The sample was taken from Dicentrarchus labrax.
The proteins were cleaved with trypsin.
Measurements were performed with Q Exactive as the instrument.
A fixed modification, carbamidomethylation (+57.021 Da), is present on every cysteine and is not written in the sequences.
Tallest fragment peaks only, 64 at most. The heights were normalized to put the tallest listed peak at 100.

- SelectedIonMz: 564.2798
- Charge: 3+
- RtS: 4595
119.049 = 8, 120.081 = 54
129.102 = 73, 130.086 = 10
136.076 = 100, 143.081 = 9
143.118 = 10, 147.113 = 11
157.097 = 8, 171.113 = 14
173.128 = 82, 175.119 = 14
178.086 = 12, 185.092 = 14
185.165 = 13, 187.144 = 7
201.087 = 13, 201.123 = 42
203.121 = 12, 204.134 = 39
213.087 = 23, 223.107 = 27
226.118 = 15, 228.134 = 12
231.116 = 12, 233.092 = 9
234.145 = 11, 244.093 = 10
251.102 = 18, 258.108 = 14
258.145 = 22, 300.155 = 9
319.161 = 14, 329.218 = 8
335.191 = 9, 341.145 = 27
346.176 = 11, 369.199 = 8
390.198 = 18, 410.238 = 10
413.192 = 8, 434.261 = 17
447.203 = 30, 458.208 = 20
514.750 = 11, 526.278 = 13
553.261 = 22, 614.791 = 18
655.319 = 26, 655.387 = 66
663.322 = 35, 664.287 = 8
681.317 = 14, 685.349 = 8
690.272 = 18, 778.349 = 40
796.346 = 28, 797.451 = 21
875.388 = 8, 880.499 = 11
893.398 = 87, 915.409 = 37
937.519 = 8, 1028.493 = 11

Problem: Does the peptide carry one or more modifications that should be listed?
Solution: Negative.

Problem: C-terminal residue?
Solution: R (arginine).

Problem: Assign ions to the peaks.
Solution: 175.12 -> y1+, 778.35 -> y7+, 915.41 -> y8+, 458.21 -> y8++, 614.79 -> y11++, 251.10 -> b2+, 514.75 -> b9++, 655.32 -> y12-H2O++, 233.09 -> b2-H2O+, 346.18 -> b3-H2O+, 223.11 -> a2+, 228.13 -> int GGI, 300.16 -> int VAE, 136.08 -> Imm-Y

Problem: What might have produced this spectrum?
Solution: YSLVAELHDGGICTR
P(correct): 99%
Likely also present: SLGVAAEGLPDQYADGK, charge 3, m/z 564.28; its peaks: 147.11 -> y1+, 201.12 -> b2+, 204.13 -> y2+, 258.15 -> b3+, 319.16 -> y3+, 390.20 -> y4+, 553.26 -> y5+, 681.32 -> y6+, 685.35 -> b8+, 796.35 -> y7+, 893.40 -> y8+